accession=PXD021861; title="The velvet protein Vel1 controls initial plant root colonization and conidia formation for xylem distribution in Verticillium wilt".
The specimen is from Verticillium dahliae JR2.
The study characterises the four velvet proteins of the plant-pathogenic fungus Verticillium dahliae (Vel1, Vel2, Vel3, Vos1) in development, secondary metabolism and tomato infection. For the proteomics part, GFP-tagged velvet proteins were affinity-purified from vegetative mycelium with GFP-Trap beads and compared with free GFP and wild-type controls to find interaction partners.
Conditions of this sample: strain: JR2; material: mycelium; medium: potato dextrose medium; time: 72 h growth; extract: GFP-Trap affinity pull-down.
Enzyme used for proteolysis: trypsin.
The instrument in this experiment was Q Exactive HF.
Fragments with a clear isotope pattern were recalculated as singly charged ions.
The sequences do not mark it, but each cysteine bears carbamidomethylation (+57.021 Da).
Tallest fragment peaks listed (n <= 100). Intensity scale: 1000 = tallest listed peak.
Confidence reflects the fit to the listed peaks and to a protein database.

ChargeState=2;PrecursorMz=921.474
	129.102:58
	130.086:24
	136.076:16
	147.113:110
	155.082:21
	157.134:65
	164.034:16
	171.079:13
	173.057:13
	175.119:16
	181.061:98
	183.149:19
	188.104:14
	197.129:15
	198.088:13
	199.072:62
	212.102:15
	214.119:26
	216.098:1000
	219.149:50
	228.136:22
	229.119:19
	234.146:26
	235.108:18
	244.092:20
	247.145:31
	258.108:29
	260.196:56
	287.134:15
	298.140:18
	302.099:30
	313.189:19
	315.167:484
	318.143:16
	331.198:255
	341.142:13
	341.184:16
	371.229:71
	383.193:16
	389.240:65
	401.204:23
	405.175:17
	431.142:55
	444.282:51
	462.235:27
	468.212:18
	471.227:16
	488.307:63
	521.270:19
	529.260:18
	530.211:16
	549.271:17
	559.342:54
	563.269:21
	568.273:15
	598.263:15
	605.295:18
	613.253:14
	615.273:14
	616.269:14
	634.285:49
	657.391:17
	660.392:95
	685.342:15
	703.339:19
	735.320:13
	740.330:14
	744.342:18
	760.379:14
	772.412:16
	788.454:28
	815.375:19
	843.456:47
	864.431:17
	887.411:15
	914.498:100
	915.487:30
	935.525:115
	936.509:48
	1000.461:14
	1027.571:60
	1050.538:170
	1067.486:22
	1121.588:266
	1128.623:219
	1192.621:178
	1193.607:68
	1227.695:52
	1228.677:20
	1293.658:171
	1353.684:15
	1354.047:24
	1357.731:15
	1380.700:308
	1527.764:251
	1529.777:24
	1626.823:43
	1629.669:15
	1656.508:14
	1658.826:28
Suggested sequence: SQVFSTAADFQTAVEIK, 0.90
Explained intensity: 66%
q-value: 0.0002
Source protein: Iron-sulfur cluster biogenesis chaperone, mitochondrial (BJF96_g2420, A0A2J8CSB9)
Residues: 460-476
Species: Verticillium dahliae
Explained peaks: 216.098 -> b2, 315.167 -> b3, 1380.700 -> y13, 1121.588 -> y10, 1527.764 -> y14, 1192.621 -> y11, 1293.658 -> y12, 1050.538 -> y9, 935.525 -> y8, 147.113 -> y1, 660.392 -> y6, 371.229 -> y3-H2O, 389.240 -> y3, 488.307 -> y4, 199.072 -> b2-NH3, 129.102 -> y1-H2O, 260.196 -> y2, 559.342 -> y5, 219.149 -> int. VF-CO, 1626.823 -> y15, 247.145 -> int. VF, 258.108 -> int. AAD, 788.454 -> y7, 462.235 -> b4, 130.086 -> y1-NH3, 401.204 -> int. TAVE, 228.136 -> int. QV, 229.119 -> int. VE, 521.270 -> a5, 703.339 -> b7-H2O, 235.108 -> int. FS, 298.140 -> b3-NH3, 405.175 -> int. AADF, 549.271 -> b5, 188.104 -> a2, 198.088 -> b2-H2O